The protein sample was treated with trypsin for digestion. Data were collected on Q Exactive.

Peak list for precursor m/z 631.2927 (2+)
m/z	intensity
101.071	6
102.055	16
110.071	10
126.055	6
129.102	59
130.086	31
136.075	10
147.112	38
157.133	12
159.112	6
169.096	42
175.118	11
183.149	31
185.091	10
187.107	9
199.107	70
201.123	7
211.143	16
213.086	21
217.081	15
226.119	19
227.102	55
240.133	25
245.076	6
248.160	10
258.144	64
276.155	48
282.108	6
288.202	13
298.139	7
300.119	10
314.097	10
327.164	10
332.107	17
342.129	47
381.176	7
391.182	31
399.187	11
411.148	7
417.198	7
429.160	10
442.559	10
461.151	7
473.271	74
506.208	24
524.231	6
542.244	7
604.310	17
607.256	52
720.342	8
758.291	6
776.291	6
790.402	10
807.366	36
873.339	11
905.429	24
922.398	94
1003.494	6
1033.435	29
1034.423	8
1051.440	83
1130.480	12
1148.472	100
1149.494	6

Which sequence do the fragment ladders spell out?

The neutral mass calculated from the precursor m/z 631.2927 and charge 2+ is 1260.571 Da.

Starting from water plus a proton (19.018), the y series reads from the C-terminus:
y1 147.112: +128.094 = K
y2 276.155: +129.043 = E
y3 391.182: +115.027 = D
y4 506.208: +115.026 = D
y5 607.256: +101.048 = T
y6 720.342: +113.086 = L/I
y7 807.366: +87.024 = S
y8 922.398: +115.032 = D
y9 1051.440: +129.042 = E
How far from the last y ion to MH+? 210.14 = a gap (could be L/I + P, in either order)

Reading the b ions from the N-terminus, with a proton (1.007) as the start:
b2 211.143: +210.136 = a gap (could be L/I + P, in either order)
b 542.244: +331.101 = residues not identified by this step

What the steps support is [gap 210.136]EDSLTDDEK; they leave the rest open. Any L could be I.

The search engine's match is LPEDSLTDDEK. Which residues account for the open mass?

LP accounts for the 210.136 gap (calc. 210.137).
Its calculated mass is 1260.572 Da, and the precursor gives 1260.571.

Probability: 99%
What each peak is:
y1	147.112
y2	276.155
y3	391.182
y4	506.208
y5	607.256
y6	720.342
y7	807.366
y8	922.398
y9	1051.440
b2	211.143
b5	542.244
y1-H2O	129.102
y1-NH3	130.086
y2-H2O	258.144
y9-H2O	1033.435
y10-H2O	1130.480
b5-H2O	524.231
a2	183.149
internal PE-CO	199.107
internal SL	201.123
internal TD	217.081
internal PE	227.102
internal ED	245.076
internal EDS-H2O	314.097
internal EDS	332.107
internal PED	342.129
internal DSLT	417.198
internal PEDS	429.160
internal TDDE	461.151
imm(E)	102.055